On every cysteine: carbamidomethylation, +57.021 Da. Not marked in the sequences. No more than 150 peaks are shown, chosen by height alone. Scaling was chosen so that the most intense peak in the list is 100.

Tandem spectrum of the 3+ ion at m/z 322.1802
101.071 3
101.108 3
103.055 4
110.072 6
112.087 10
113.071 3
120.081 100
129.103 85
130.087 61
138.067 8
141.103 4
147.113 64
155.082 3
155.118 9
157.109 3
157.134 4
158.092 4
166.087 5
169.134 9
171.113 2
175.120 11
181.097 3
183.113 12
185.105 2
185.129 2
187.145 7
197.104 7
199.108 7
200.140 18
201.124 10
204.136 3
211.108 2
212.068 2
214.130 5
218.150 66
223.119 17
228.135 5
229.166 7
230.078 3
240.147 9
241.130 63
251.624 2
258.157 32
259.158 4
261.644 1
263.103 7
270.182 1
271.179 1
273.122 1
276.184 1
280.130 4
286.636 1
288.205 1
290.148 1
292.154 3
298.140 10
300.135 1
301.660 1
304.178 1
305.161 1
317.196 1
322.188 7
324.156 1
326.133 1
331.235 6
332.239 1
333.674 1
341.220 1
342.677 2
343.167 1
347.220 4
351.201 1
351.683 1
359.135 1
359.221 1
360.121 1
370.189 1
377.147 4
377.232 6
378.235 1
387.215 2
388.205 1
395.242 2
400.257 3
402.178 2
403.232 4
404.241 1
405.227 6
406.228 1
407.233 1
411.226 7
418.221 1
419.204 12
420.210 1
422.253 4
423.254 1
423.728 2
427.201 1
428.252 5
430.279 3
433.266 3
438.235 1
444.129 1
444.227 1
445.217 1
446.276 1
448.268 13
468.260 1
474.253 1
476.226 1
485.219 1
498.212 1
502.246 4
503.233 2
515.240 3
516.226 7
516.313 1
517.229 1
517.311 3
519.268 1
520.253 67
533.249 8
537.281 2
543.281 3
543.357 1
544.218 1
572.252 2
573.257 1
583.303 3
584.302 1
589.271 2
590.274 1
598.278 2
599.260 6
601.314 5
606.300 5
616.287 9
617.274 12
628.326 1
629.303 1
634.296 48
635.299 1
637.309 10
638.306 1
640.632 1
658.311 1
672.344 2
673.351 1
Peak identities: y1 +K (147.113) | y2 +A (218.150) | y3 +I (331.235) | b2 +TR (258.157) | b3 +F (405.227) | b4 +D (520.253) | b5 +N (634.296) | y1-H2O (129.103) | y1-NH3 (130.087) | y2-H2O (200.140) | y2-NH3 (201.124) | y4-NH3 (428.252) | y5-NH3 (543.281) | y7-NH3^2 (423.728) | b2-H2O (240.147) | b2-NH3 (241.130) | b3-H2O (387.215) | b4-H2O (502.246) | b4-H2O^2 (251.624) | b5-H2O (616.287) | b5-NH3 (617.274) | a3 (377.232) | a5 (606.300) | internal-IA-CO (157.134) | internal-IA (185.129) | internal-NI (228.135) | internal-DN (230.078) | internal-FD (263.103) | internal-RF-CO (276.184) | internal-RF (304.178) | internal-FDN (377.147) | internal-RFD (419.204) | internal-RFDN (533.249) | imm K (101.108) | imm R-NH3 (112.087) | imm F (120.081) | b2 M+1 (259.158) | y3 M+1 (332.239) | a3 M+1 (378.235) | b3 M+1 (406.228) | b3 M+2 (407.233) | internal-RFD M+1 (420.210) | b5 M+1 (635.299)
Ranking:
#1 TRFDNIAK (confidence 0.99)
Elemental formula: C42H69N13O13
Calculated mass: 963.5138 Da
Precursor mass error: +5.2 ppm
Explained intensity: 71%
Cleavages seen: 6 of 7
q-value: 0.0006
Neutral mass: 963.519 Da
Order not shown by the fragments: T1-R2

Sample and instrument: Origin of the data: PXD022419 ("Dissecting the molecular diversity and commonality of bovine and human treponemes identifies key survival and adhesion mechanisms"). The sample was digested using trypsin. The mass spectrometer used for acquisition was Q Exactive.